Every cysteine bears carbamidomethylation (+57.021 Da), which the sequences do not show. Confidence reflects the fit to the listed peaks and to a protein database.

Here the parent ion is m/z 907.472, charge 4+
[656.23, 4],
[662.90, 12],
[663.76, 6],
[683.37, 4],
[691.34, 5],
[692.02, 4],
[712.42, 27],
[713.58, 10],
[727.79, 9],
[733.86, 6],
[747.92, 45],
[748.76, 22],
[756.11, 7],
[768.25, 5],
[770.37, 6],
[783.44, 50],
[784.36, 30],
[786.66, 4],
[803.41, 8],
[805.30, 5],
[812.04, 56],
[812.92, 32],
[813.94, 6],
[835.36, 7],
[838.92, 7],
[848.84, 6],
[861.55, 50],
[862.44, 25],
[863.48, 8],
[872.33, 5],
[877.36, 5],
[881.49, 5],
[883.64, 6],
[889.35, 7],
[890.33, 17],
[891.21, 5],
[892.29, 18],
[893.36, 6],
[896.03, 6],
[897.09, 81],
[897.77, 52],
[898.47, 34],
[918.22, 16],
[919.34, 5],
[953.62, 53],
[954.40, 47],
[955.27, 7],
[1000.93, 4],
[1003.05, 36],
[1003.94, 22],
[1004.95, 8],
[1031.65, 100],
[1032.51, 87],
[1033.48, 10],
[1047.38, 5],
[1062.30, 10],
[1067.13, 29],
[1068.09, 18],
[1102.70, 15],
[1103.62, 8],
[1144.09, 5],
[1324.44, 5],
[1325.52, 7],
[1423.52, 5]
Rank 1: AIMLADMAHISGLVAAGVIPSPFDYADIVTTTTHK
Estimated confidence: fairly high, 90%
Other candidates: -
Modifications: none
Elemental formula: C163H260N40O49S2
Precursor neutral mass: 3625.859 Da
Order not fixed by the main ion series: A1-L13, P20-K35
What each peak is: 897.09 y16^2, 953.62 y17^2, 1003.05 y18^2, 1031.65 y19^2, 1102.70 y21^2, 662.90 b13^2, 712.42 b14^2, 747.92 b15^2, 783.44 b16^2, 812.04 b17^2, 861.55 b18^2, 918.22 b19^2, 770.37 y7-NH3, 1067.13 y20^2 or y31^3

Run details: Enzyme: trypsin. Precursor fragmentation: CID. Fragments were measured at unit resolution, so match them within 0.5 m/z.